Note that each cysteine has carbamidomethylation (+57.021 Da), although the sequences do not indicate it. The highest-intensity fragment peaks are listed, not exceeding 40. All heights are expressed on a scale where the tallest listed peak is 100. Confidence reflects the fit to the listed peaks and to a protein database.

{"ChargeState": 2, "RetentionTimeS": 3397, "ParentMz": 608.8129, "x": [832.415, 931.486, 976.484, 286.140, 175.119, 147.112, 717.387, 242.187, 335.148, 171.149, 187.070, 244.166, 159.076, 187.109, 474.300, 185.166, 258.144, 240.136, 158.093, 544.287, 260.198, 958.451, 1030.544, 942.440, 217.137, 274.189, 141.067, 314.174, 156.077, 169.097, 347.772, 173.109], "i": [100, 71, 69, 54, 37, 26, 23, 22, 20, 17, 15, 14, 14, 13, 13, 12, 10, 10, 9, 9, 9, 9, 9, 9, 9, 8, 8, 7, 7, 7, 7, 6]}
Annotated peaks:
175.119: y1 +R
274.189: y2 +V
474.300: y4 +TV
717.387: y6 +NE
832.415: y7 +D
931.486: y8 +V
1030.544: y9 +V
187.070: b2 +AD
286.140: b3 +V
158.093: y1-17
159.076: a2
258.144: a3
Best candidate: ADVVDNETVVR (secure)
PTMs: none
Chemical formula: C50H85N15O20
Intensity explained: 56%
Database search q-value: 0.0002
Protein: Epithelial splicing regulatory protein 2 (Esrp2, B2RYJ8)
Taxon: Rattus norvegicus
Measured neutral mass: 1215.611 Da
Order taken from the database: A1-D2, N6-E7, T8-V9

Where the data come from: The specimen is from Rattus norvegicus. Sample details: strain: Sprague-Dawley; material: liver; treatment: none (standard diet alone); dose: 0 mg/kg body weight; medium: standard diet; time: 12 weeks. Proteins were digested with trypsin. Acquisition details: instrument Q Exactive, fragmentation HCD.